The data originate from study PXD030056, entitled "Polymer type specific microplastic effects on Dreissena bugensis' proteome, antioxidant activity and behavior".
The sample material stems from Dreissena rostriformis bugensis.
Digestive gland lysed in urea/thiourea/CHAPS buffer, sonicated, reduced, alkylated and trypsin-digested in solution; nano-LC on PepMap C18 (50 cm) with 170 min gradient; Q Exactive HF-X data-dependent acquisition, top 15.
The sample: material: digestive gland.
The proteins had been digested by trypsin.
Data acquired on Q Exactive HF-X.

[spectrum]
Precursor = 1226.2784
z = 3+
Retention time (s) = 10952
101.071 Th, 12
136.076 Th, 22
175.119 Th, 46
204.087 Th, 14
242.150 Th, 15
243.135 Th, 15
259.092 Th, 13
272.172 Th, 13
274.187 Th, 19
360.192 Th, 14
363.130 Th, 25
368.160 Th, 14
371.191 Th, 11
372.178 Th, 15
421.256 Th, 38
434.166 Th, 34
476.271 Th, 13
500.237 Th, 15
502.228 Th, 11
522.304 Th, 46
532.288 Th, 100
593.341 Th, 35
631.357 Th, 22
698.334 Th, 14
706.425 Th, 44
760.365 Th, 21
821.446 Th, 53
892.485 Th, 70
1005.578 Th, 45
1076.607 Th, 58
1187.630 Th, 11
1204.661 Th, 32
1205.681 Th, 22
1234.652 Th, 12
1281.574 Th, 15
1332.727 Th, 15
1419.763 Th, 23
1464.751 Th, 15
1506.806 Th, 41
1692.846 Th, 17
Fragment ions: y1 +R at 175.119 | y2 +V at 274.187 | y3 +F at 421.256 | y4 +T at 522.304 | y5 +A at 593.341 | y6 +L at 706.425 | y7 +D at 821.446 | y8 +A at 892.485 | y9 +L at 1005.578 | y10 +A at 1076.607 | y11 +Q at 1204.661 | y12 +Q at 1332.727 | y13 +S at 1419.763 | y14 +S at 1506.806 | b3 +FYG at 368.160 | b12 at 1281.574 | y11-NH3 at 1187.630 | int. LQ at 242.150 | int. LE at 243.135 | int. EE at 259.092 | int. QLE at 371.191 | int. LEE at 372.178 | int. QLEE at 500.237 | imm(Q) at 101.071 | imm(Y) at 136.076
Best hit: FYGASLNDDGLQLEELEYLSSQQALADLATFVR - fairly confident, 90%
Molecular formula: C164H250N40O56 | Backbone bonds with an ion: 16 of 32 | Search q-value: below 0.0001 | Protein match: Thymus-specific serine protease (DPMN_171777, A0A9D4E1T4) | Position in protein: 115-147 | Neutral mass: 3675.813 Da | Order not fixed by the main ion series: F1-G3, A4-Q12, L13-L19